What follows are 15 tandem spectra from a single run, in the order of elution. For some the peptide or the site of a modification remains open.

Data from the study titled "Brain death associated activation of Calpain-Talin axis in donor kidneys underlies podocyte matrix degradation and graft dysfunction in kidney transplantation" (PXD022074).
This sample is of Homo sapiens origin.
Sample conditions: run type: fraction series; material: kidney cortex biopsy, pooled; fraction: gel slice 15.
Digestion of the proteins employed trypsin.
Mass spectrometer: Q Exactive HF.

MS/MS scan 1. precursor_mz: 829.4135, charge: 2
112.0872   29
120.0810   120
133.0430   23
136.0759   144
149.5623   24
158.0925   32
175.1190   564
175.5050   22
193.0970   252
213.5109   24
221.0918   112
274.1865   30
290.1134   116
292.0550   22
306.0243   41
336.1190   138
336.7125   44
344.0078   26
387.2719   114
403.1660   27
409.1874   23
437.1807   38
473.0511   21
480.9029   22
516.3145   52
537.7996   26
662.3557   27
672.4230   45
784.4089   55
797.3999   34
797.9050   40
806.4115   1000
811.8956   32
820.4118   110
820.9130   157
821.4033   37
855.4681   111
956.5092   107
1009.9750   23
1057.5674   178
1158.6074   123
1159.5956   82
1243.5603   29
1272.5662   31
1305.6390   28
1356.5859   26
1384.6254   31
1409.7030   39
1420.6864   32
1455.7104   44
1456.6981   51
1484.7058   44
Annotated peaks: 175.1190 = y1, 193.0970 = a2, 1057.5674 = y9-NH3, 820.9130 = prec-H2O 2+ isotope, 136.0759 = immonium Y, 336.1190 = b3, 1158.6074 = y10-NH3, 120.0810 = immonium F, 387.2719 = y3, 221.0918 = b2, 855.4681 = y7-NH3, 820.4118 = prec-H2O 2+, 956.5092 = y8-NH3, 516.3145 = y4, 158.0925 = y1-NH3, 1384.6254 = b12, 274.1865 = y2, 112.0872 = immonium R-NH3, 537.7996 = y9 2+
Top candidate: GYN[+0.9840]FTTTAEREIVR
Assignment confidence: fairly confident
Modifications: deamidation on N3
Cleavages seen: 7 of 13
Residues the ladder does not order: G1-Y2, F4-T5, T6-R10

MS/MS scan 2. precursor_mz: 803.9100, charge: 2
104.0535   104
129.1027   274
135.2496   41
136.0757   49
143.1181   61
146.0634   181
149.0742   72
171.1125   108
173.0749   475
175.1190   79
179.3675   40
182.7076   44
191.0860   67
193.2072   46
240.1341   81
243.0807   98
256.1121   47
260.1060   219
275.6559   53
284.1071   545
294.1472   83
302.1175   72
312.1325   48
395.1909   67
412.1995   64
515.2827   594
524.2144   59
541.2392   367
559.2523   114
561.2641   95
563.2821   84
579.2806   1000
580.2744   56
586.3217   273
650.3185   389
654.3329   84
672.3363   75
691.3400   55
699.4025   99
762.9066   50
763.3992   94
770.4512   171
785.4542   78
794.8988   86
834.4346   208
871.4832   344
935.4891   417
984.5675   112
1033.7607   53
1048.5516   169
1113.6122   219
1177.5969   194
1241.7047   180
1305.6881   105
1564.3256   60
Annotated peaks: 579.2806 = y5, 515.2827 = y5-CH4SO, 284.1071 = b2-H2O, 935.4891 = y9, 650.3185 = y6, 541.2392 = b4-H2O, 871.4832 = y9-CH4SO, 129.1027 = y1-H2O, 586.3217 = y6-CH4SO, 1113.6122 = y11-CH4SO, 834.4346 = y8, 1177.5969 = y11, 146.0634 = a1, 1241.7047 = y12-CH4SO, 1048.5516 = y10, 559.2523 = b4, 984.5675 = y10-CH4SO, 1305.6881 = y12, 104.0535 = immonium M, 699.4025 = y7-CH4SO, 561.2641 = y5-H2O, 763.3992 = y7, 794.8988 = prec-H2O 2+, 654.3329 = b5-H2O, 294.1472 = y2, 672.3363 = b5, 302.1175 = b2, 395.1909 = y3, 412.1995 = b3-H2O
Top candidate: [+42.0106]-MQKEITALAPSTM[+15.9949]K
Assignment confidence: tentative
Competing matches: MQK[+42.0106]EITALAPSTM[+15.9949]K, doubtful
The site of the modification is ambiguous.

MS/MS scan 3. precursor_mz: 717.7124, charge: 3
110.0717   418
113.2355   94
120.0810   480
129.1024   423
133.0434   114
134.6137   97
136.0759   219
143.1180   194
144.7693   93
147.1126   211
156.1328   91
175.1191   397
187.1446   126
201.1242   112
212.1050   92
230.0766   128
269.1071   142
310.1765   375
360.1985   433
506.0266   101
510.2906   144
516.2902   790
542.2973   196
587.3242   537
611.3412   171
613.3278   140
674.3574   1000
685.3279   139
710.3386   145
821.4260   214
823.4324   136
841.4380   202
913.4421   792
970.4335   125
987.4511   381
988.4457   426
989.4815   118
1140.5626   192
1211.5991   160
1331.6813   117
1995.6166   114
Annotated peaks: 913.4421 = y7, 129.1024 = y1-H2O, 310.1765 = y2, 136.0759 = immonium Y, 821.4260 = b17 2+, 147.1126 = y1, 841.4380 = b9, 542.2973 = b6, 1140.5626 = y10, 611.3412 = y5, 1211.5991 = y11, 710.3386 = b8-H2O, 510.2906 = y4, 823.4324 = b9-H2O, 201.1242 = a2
Top candidate: EVAGKGDALVAGGIC[+71.0371]QTSIYK
Assignment confidence: tentative

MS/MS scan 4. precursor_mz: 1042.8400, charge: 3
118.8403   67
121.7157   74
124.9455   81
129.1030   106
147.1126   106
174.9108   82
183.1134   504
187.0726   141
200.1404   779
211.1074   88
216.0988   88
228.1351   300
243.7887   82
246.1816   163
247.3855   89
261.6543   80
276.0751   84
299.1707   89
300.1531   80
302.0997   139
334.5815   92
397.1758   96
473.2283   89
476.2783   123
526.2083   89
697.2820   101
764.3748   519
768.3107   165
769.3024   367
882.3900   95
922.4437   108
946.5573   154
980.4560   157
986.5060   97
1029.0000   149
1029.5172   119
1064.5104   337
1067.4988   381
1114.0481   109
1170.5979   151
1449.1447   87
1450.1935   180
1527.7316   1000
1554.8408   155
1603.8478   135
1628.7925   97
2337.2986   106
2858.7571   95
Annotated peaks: 1527.7316 = y13, 200.1404 = a2, 764.3748 = y13 2+, 1067.4988 = y9, 769.3024 = b8-NH3, 1064.5104 = y20 2+, 228.1351 = b2, 768.3107 = b8-H2O, 246.1816 = y2, 980.4560 = y8, 1170.5979 = y22 2+, 1029.0000 = y19 2+, 187.0726 = internal AD, 302.0997 = internal DEG, 476.2783 = y4, 1114.0481 = y21 2+, 922.4437 = y16 2+, 147.1126 = y1, 129.1030 = y1-H2O, 697.2820 = b7-H2O, 1628.7925 = y14, 397.1758 = b4-NH3, 882.3900 = b9-NH3, 526.2083 = b5-NH3, 299.1707 = b3, 216.0988 = internal SQ, 211.1074 = b2-NH3, 300.1531 = internal DAL
Top candidate: QVADEGDALVAGGVSQTPSYLSC[+57.0215]KSETEVK as its M+1 isotope
Assignment confidence: fairly confident
Modifications: carbamidomethylation on C23
Cleavages seen: 14 of 29
Residues the ladder does not order: Q1-V2, D4-A8, G12-V14, S15-Q16, P18-L21, C23-E26, T27-E28

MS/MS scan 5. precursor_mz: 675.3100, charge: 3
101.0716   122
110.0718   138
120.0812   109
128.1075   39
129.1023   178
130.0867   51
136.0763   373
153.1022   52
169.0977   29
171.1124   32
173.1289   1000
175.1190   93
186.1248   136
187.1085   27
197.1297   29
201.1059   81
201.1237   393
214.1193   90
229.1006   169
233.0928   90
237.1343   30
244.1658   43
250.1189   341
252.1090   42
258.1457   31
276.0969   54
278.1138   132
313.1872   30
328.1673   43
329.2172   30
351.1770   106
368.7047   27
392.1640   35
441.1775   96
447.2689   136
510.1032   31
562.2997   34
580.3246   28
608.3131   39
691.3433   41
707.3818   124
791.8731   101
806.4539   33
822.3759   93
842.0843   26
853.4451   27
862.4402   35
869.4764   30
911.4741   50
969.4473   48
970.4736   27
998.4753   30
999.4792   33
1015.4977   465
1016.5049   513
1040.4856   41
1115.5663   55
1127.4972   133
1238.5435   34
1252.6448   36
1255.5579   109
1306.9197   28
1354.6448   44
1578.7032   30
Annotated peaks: 136.0763 = immonium Y, 250.1189 = a2, 447.2689 = y4, 278.1138 = b2, 101.0716 = immonium Q, 120.0812 = immonium F, 791.8731 = y14 2+, 441.1775 = b3, 822.3759 = y7, 175.1190 = y1, 969.4473 = y8, 1354.6448 = y12, 328.1673 = internal PMV, 1040.4856 = y9, 691.3433 = y6, 392.1640 = internal YPM, 1238.5435 = y11-NH3, 562.2997 = y5
Top candidate: NYYPMVQSAFMEDGKSR as its M+1 isotope
Assignment confidence: confident
Modifications: none
Cleavages seen: 10 of 16
Residues the ladder does not order: N1-Y2, P4-M5, V6-S8, G14-S16

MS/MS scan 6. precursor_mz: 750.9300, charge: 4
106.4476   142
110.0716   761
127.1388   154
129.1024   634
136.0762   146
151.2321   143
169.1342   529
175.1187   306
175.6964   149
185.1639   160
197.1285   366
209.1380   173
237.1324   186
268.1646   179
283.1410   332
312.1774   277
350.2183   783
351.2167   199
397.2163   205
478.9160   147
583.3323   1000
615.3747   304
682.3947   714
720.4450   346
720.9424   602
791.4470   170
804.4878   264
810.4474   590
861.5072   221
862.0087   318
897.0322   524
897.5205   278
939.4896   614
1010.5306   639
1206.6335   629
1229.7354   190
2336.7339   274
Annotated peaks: 583.3323 = y5, 350.2183 = b3, 110.0716 = immonium H, 682.3947 = y6, 1010.5306 = y9, 939.4896 = y8, 720.9424 = b13 2+ isotope, 810.4474 = y7, 169.1342 = internal PV-CO, 897.0322 = b17 2+, 197.1285 = internal PV, 720.4450 = b13 2+, 283.1410 = internal PAN, 862.0087 = b16 2+ isotope, 175.1187 = y1, 615.3747 = b11 2+, 312.1774 = y2, 804.4878 = b15 2+, 861.5072 = b16 2+, 397.2163 = y7-NH3 2+, 1229.7354 = b11, 237.1324 = internal VH, 268.1646 = internal APV, 209.1380 = internal VH-CO, 185.1639 = a2
Top candidate: IVHVGLVQNRIPLPANAPVAEQVSALHR as its M+2 isotope
Assignment confidence: leaning
Competing matches: IVHVGLVQNRIPLPAN[+0.9840]APVAEQVSALHR as its M+1 isotope, doubtful
The 1 Da shift has two readings: isotope or deamidation.

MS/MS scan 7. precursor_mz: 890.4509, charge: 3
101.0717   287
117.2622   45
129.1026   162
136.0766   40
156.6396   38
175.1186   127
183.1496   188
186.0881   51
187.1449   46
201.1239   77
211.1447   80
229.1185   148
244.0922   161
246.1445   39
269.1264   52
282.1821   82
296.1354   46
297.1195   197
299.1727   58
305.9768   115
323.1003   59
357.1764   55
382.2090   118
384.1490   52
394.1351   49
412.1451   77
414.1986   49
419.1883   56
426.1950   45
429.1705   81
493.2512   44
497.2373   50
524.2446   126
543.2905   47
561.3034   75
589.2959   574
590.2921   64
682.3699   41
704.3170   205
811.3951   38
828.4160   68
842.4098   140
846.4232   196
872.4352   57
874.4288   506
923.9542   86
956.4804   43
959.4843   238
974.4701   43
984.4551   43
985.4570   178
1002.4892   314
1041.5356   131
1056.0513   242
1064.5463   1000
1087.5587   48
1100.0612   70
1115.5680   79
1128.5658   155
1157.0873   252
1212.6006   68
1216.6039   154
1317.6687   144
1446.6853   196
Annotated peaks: 1064.5463 = y20 2+, 589.2959 = y5, 874.4288 = y8, 1002.4892 = y9, 101.0717 = immonium Q, 1157.0873 = y23 2+, 1056.0513 = y20-NH3 2+, 959.4843 = y18 2+, 704.3170 = y6, 1446.6853 = y13, 183.1496 = internal PL-CO, 985.4570 = y9-NH3, 244.0922 = internal DQ, 1128.5658 = y22 2+, 1216.6039 = y11, 229.1185 = b2, 1317.6687 = y12, 175.1186 = y1, 524.2446 = b6-H2O, 923.9542 = y17 2+, 282.1821 = internal APL, 211.1447 = internal PL, 1115.5680 = y10, 201.1239 = a2, 1100.0612 = y21 2+, 1212.6006 = y24-NH3 2+, 299.1727 = internal IQG, 419.1883 = y3, 357.1764 = b3, 186.0881 = internal QG, 414.1986 = b4, 984.4551 = y9-H2O
Top candidate: LDQGGAPLAGTNKETTIQGLDGLS[+27.9949]ER
Assignment confidence: fairly confident
Modifications: formylation on S24
Cleavages seen: 17 of 25
Residues the ladder does not order: L1-D2, P7-L8, G10-K13, G19-L20, G22-L23, S24-E25

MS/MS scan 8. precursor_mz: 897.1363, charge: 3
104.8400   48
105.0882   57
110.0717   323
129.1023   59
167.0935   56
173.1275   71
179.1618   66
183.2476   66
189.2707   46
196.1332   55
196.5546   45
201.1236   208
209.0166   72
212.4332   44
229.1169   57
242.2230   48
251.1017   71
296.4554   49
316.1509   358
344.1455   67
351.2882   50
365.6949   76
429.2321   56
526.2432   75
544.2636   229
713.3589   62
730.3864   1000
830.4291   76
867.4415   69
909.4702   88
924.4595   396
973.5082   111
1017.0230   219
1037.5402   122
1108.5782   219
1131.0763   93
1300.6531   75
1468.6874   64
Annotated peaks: 730.3864 = y8, 924.4595 = y10, 316.1509 = b3, 110.0717 = immonium H, 544.2636 = b5, 1017.0230 = y22 2+, 1108.5782 = y12, 201.1236 = b2, 1037.5402 = y11, 973.5082 = b9, 1131.0763 = y24 2+, 909.4702 = y20 2+, 365.6949 = y8 2+, 830.4291 = y26 3+, 526.2432 = b5-H2O, 173.1275 = a2, 867.4415 = y9, 344.1455 = internal DLD, 713.3589 = y8-NH3, 229.1169 = internal LD, 429.2321 = b4
Top candidate: SLDLDISKTN[-17.0265]VNGGAIALGHPLGGSGSR
Assignment confidence: doubtful
Competing matches: SLDLDISKTNVN[-17.0265]GGAIALGHPLGGSGSR, doubtful
The site of the modification is ambiguous.

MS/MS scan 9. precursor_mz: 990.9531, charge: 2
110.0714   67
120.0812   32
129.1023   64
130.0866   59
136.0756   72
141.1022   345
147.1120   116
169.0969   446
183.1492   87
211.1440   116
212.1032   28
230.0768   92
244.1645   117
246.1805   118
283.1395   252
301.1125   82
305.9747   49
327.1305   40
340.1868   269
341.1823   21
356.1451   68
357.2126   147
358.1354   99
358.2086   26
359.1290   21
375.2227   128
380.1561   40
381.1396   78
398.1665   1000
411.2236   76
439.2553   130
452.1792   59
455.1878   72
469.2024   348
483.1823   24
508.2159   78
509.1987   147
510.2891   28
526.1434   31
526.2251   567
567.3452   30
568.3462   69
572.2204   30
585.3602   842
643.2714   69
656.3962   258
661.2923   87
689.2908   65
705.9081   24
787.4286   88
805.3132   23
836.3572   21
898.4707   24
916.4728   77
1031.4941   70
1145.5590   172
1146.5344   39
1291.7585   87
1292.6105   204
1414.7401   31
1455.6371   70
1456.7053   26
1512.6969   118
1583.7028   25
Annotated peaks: 398.1665 = b4, 585.3602 = y5, 526.2251 = b6, 169.0969 = b2, 469.2024 = b5, 141.1022 = a2, 340.1868 = internal PIE, 656.3962 = y6, 283.1395 = b3, 1292.6105 = y11, 1145.5590 = y10, 509.1987 = b6-NH3, 357.2126 = y3-H2O, 439.2553 = internal PIEV, 375.2227 = y3, 246.1805 = y2, 1512.6969 = y13, 147.1120 = y1, 211.1440 = internal PI, 358.1354 = internal NDAG, 230.0768 = internal ND, 787.4286 = y7, 661.2923 = a7, 183.1492 = internal PI-CO, 301.1125 = internal AND, 508.2159 = b6-H2O, 381.1396 = b4-NH3, 916.4728 = y8, 411.2236 = internal APIE, 136.0756 = immonium Y, 1031.4941 = y9, 689.2908 = b7, 129.1023 = y1-H2O, 452.1792 = b5-NH3, 130.0866 = y1-NH3, 380.1561 = b4-H2O, 120.0812 = immonium F, 567.3452 = y5-H2O, 898.4707 = y8-H2O, 836.3572 = b8
Top candidate: [+26.0157]-AANDAGYFNDEMAPIEVK
Assignment confidence: fairly confident
Modifications: an acetaldehyde adduct on the N-terminus
Cleavages seen: 15 of 17
Residues the ladder does not order: A1-A2, P14-I15

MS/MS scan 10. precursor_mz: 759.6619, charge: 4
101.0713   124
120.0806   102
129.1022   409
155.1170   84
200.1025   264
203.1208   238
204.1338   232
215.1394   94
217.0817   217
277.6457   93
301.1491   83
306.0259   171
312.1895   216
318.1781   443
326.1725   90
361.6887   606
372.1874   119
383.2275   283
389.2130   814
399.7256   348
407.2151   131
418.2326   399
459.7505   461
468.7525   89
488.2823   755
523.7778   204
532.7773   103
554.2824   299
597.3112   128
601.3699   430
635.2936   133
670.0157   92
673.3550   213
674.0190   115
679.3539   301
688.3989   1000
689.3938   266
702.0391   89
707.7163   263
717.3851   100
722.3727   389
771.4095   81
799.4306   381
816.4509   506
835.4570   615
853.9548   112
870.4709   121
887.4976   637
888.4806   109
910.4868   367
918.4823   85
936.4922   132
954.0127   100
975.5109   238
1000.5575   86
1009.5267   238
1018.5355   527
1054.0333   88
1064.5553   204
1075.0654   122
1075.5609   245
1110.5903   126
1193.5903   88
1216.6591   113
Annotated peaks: no ion series assigned
Top candidate: no peptide assigned

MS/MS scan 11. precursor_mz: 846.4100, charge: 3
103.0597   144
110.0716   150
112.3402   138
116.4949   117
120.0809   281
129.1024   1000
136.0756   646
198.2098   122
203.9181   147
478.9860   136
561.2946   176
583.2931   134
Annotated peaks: 129.1024 = b2 2+
Top candidate: KKMAQQM[+15.9949]LDLEEQLEEEEAAR as its M+2 isotope
Assignment confidence: doubtful
Competing matches: KKM[+15.9949]AQQMLDLEEQLEEEEAAR as its M+2 isotope, doubtful
The site of the modification is ambiguous.

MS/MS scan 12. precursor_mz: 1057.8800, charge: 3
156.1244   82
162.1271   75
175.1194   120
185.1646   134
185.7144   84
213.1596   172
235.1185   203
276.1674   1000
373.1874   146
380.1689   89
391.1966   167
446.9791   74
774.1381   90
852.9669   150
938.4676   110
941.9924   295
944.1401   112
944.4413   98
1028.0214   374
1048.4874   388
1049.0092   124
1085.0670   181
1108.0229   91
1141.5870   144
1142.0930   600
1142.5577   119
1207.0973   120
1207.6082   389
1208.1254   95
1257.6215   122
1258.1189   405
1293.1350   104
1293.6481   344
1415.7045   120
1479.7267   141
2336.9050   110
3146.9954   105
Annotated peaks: 276.1674 = y2, 1142.0930 = y22 2+, 1258.1189 = y24 2+, 1207.6082 = y23 2+, 1028.0214 = y20 2+, 1293.6481 = y25 2+, 941.9924 = y18 2+, 213.1596 = b2, 391.1966 = y3, 373.1874 = y3-H2O, 1479.7267 = y29 2+, 185.1646 = a2, 175.1194 = y1, 1415.7045 = y27 2+, 944.4413 = y9
Top candidate: VLAGPFATMN[+0.9840]LGDLGAEVIKVERPGAGDDTR as its M+1 isotope
Assignment confidence: fairly confident
Modifications: deamidation on N10
Cleavages seen: 12 of 30
Residues the ladder does not order: V1-L2, A3-G4, P5-F6, N10-L11, G12-D13, L14-E22, R23-D28

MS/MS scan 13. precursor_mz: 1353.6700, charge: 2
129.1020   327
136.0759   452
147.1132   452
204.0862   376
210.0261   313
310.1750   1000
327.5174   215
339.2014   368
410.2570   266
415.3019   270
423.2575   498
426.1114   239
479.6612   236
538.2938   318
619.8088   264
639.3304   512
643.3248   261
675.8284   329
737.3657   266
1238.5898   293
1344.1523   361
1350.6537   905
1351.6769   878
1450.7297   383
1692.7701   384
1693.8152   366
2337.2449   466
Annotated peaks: 310.1750 = y2, 1350.6537 = b12, 639.3304 = y5, 423.2575 = y3, 136.0759 = immonium Y, 147.1132 = y1, 1450.7297 = y12-H2O, 1693.8152 = b15, 1344.1523 = prec-H2O 2+, 675.8284 = b12 2+, 129.1020 = y1-H2O, 538.2938 = y4
Top candidate: ASTLEAMRDVYIVQ[+0.9840]DLMETDLYK as its M+1 isotope
Assignment confidence: tentative
Competing matches: ASTLEAMRDVYIVQDLMETDLYK as its M+2 isotope, doubtful
The 1 Da shift has two readings: isotope or deamidation.

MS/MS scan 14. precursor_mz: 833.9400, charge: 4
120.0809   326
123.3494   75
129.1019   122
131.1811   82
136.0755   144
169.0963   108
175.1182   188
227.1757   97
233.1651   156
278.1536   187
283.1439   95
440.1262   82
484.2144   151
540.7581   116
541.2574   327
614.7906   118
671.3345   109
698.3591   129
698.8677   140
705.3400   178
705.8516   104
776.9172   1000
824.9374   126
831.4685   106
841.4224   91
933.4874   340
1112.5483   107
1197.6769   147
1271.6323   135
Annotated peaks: 776.9172 = y14 2+, 933.4874 = y17 2+, 120.0809 = immonium F, 175.1182 = y1, 233.1651 = a2, 1271.6323 = y11, 824.9374 = y15-NH3 2+, 169.0963 = internal PA, 831.4685 = y7
Top candidate: LFTLAESLGGFESLAELPAIMTHASVLKNDR as its M+2 isotope
Assignment confidence: tentative

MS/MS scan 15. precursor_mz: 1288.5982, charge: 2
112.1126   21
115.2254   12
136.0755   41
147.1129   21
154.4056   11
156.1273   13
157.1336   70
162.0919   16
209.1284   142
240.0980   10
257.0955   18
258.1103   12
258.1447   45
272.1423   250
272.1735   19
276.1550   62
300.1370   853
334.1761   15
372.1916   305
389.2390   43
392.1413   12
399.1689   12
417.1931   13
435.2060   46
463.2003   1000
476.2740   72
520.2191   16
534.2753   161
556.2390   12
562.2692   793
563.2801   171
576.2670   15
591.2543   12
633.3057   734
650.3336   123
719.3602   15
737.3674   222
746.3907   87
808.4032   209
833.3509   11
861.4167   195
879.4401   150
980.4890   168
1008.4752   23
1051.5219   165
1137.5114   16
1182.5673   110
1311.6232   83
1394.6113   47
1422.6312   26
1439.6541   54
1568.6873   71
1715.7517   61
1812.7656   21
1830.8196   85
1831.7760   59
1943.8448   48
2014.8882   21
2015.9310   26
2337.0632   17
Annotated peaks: 463.2003 = b3, 300.1370 = b2, 562.2692 = b4, 633.3057 = b5, 272.1423 = a2, 737.3674 = y7, 808.4032 = y8, 861.4167 = b7, 980.4890 = y10, 1051.5219 = y11, 534.2753 = a4, 879.4401 = y9, 650.3336 = y6, 1182.5673 = y12, 746.3907 = b6, 1830.8196 = y17, 476.2740 = y4, 276.1550 = y2, 1439.6541 = y14, 435.2060 = a3, 258.1447 = y2-H2O, 389.2390 = y3, 136.0755 = immonium Y, 1422.6312 = y14-NH3, 1008.4752 = b8, 112.1126 = a1, 147.1129 = y1, 719.3602 = y7-H2O, 334.1761 = internal YVA, 258.1103 = internal EQ, 240.0980 = internal EQ-H2O
Top candidate: [+26.0157]-LC[+57.0215]YVALDFEQEMATAASSSSLEK
Assignment confidence: fairly confident
Modifications: an acetaldehyde adduct on the N-terminus and carbamidomethylation on C2
Cleavages seen: 19 of 22
Residues the ladder does not order: L1-C2, Q10-E11